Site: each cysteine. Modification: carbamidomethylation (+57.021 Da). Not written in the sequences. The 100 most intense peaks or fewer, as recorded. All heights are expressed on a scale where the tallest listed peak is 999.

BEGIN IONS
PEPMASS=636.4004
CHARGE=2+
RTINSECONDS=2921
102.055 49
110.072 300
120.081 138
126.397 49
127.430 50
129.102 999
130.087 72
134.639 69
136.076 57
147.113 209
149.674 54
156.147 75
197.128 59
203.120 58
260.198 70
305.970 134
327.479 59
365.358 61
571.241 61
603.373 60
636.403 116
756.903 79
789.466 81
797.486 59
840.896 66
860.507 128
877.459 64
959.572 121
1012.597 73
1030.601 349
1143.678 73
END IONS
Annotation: y1 = 147.113, y2 = 260.198, y5 = 603.373, y7 = 789.466, y8 = 860.507, y9 = 959.572, y10 = 1030.601, y11 = 1143.678, b10 = 1012.597, y1-H2O = 129.102, y1-NH3 = 130.087, imm E = 102.055
Potential peptides:
* KLAVASVTEILK - 99%
Modifications: none; Formula: C58H106N14O17; Monoisotopic mass: 1270.7860 Da; Matched intensity: 59%; Bond coverage: 8 of 11; Organism: Homo sapiens; Precursor neutral mass: 1270.786 Da; Residues the ladder does not order: S6-V7, T8-I10

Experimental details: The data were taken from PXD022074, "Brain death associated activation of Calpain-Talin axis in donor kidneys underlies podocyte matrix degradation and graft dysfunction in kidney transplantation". Sample organism: Homo sapiens. Sample details: run type: fraction series; material: kidney cortex biopsy, pooled; fraction: gel slice 05. Protein digestion was performed with trypsin. Data were collected on Q Exactive HF.